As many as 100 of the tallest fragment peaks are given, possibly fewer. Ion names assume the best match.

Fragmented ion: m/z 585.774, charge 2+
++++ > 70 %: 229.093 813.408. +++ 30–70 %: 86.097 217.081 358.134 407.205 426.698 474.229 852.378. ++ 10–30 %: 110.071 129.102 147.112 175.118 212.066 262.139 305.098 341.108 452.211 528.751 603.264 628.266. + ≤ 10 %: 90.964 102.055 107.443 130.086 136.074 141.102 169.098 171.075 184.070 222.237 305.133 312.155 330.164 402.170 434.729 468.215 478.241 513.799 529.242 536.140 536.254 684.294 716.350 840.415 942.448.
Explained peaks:
ion	m/z
y1+	175.118
y4+	474.229
y5+	603.264
y6+	716.350
y7+	813.408
y7++	407.205
y8+	942.448
y9++	528.751
b2+	229.093
b3+	358.134
b2-NH3+	212.066
b3-NH3+	341.108
imm(L/I)	86.097
imm(E)	102.055
Potential peptides: {"NNEPIEPSDR": "99%"}
Elemental formula: C47H75N15O20
Explained intensity: 52%
Bond coverage: 7 of 9
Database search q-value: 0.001
Protein match: Titin (PSYICH_LOCUS13790, A0A9P0D7V0)
Species: Psylliodes chrysocephalus

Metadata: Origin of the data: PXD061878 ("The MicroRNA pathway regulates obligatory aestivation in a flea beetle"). This one is from Psylliodes chrysocephalus. Sample details: material: whole body, adult females (pool of 4). The digest was prepared with trypsin. Fragmentation was carried out by HCD, with Q Exactive as the instrument.